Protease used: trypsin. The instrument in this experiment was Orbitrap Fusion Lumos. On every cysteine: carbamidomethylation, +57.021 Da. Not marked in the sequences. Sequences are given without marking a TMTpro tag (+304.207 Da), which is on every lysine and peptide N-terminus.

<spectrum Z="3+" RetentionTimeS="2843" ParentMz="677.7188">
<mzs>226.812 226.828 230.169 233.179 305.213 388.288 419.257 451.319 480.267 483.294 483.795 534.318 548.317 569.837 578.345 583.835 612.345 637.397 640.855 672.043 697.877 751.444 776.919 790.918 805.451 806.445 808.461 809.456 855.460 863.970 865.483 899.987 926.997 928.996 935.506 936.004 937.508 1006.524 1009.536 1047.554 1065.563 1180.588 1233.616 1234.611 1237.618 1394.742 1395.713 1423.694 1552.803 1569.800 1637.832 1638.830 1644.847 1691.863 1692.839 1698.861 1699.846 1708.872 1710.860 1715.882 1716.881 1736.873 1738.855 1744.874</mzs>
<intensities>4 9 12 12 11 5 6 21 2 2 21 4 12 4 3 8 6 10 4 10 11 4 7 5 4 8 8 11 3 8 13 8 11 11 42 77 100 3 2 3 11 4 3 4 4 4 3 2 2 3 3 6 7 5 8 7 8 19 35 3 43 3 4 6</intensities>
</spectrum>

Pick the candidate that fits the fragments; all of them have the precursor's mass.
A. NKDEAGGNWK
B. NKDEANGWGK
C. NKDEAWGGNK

A (NKDEAGGNWK). Counting the matched b and y ions gives 16 for A, 11 for B and 9 for C.

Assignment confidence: near certain
Ions assigned: 483.795 (b3 2+); 451.319 (y1); 865.483 (y5); 548.317 (b4 2+); 305.213 (whole tag); 697.877 (b8 2+); 1065.563 (y7); 637.397 (y2); 672.043 (p-NH3 3+); 808.461 (y4); 583.835 (b5 2+); 612.345 (b6 2+); 419.257 (b1); 790.918 (b9 2+); 751.444 (y3); 640.855 (b7 2+); 1394.742 (b8); 1180.588 (y8); 1047.554 (y7-H2O)